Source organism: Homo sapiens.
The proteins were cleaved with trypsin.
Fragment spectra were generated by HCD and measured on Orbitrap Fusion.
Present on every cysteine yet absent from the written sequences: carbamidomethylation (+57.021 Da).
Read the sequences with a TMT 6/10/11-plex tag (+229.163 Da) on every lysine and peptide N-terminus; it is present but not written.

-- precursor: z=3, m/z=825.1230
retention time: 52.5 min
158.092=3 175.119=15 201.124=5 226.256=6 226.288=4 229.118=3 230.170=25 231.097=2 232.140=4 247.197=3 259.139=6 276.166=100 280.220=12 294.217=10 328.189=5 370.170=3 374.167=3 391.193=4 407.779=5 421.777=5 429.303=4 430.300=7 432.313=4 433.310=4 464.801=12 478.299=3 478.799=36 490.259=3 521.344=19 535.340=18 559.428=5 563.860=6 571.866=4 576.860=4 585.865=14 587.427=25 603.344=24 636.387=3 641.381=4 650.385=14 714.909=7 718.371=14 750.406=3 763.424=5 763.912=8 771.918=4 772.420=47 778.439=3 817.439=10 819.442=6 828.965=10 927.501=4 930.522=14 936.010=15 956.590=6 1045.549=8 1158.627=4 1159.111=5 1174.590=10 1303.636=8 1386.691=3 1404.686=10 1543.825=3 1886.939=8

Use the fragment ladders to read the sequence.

Neutral precursor mass: 2472.347 Da, from m/z 825.1230 at charge 3+.

y series, C-terminal end first, starting from the mass of water plus a proton (19.018):
y1 175.119: +156.101 = R
y2 276.166: +101.047 = T
y3 391.193: +115.027 = D
y4 490.259: +99.066 = V
y5 603.344: +113.085 = L/I
y6 718.371: +115.027 = D
y7 817.439: +99.068 = V
y8 930.522: +113.083 = L/I
y9 1045.549: +115.027 = D
y10 1174.590: +129.041 = E
y11 1303.636: +129.046 = E
y12 1404.686: +101.050 = T
y(n) 1886.939: +482.253 = unidentified residues
Delta (MH+ - last y): 586.42 = K(+229.16) with the terminal +229.16

b series | from N-terminus | start H+ (1.007):
b1 587.427: +586.420 = K(+229.16) with the terminal +229.16
b(n) 956.590: +369.163 = unidentified residues
b(n) 1543.825: +587.235 = unidentified residues

Given the precursor mass, the b ion at 956.590 and the y ion at 1404.686 break bonds that are 113.09 apart: L/I

These steps get as far as K<369.163>LTEEDLVDLVDTR, leaving the gaps open. L = Leu or Ile.

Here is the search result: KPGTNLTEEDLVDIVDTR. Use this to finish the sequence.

The gap of 369.163 is PGTN, calculated 369.165.
The peptide's calculated mass is 2472.348 Da.

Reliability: 99%
Ions assigned:
y_2 276.17
b_10^2 772.42
b_5^2 478.80
tag ion 230.17
b_1 587.43
y_5 603.34
b_6^2 535.34
y_1 175.12
b_13^2 936.01
y_6 718.37
b_7^2 585.87
y_8 930.52
b_8^2 650.39
b_1^2 294.22
b_11^2 828.97
y_10 1174.59
y_7 817.44
y_12 1404.69
y_17 1886.94
y_11 1303.64
y_9 1045.55
b_10-NH3^2 763.91
b_9^2 714.91
y_2-NH3 259.14
p-NH3^3 819.44
b_5 956.59
a_1 559.43
int. DLV 328.19
b_4^2 421.78
int. DL-CO 201.12
b_7-H2O^2 576.86
y_3 391.19
b_13-NH3^2 927.50
b_8-H2O^2 641.38
y_1-NH3 158.09
b_10 1543.83
y_4 490.26
int. DL 229.12
int. PGTN 370.17
y_3-NH3 374.17
int. TE 231.10